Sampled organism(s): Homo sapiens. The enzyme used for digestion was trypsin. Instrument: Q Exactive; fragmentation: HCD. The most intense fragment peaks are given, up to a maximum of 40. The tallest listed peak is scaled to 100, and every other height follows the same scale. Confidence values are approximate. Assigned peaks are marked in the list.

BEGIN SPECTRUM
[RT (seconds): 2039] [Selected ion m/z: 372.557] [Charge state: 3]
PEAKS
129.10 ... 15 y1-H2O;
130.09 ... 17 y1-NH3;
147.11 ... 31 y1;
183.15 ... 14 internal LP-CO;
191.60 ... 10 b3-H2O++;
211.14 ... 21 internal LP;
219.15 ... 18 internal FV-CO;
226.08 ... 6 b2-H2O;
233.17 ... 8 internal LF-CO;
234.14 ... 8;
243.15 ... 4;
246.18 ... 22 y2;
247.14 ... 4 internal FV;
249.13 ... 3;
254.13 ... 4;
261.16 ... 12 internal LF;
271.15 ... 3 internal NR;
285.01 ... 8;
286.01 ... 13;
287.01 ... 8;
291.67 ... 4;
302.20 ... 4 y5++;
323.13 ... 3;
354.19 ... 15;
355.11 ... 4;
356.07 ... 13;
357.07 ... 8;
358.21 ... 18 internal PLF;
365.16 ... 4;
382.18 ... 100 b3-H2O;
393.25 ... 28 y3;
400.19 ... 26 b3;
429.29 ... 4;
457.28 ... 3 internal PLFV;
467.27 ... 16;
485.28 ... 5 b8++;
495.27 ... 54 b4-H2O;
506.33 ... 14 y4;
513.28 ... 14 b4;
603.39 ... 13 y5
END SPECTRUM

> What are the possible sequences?
#1 ENRLPLFVK, 99%

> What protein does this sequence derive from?
Ankyrin-2 (ANK2, Q01484), residues 1408 to 1416.

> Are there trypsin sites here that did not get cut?
Missed after R3; count 1.

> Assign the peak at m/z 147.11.
m/z 147.11 represents y1, namely the last residue (K), charge 1+.

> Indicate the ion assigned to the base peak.
m/z 382.18 is due to b3-H2O, that is, the first 3 residues (ENR), charge 1+ after loss of water.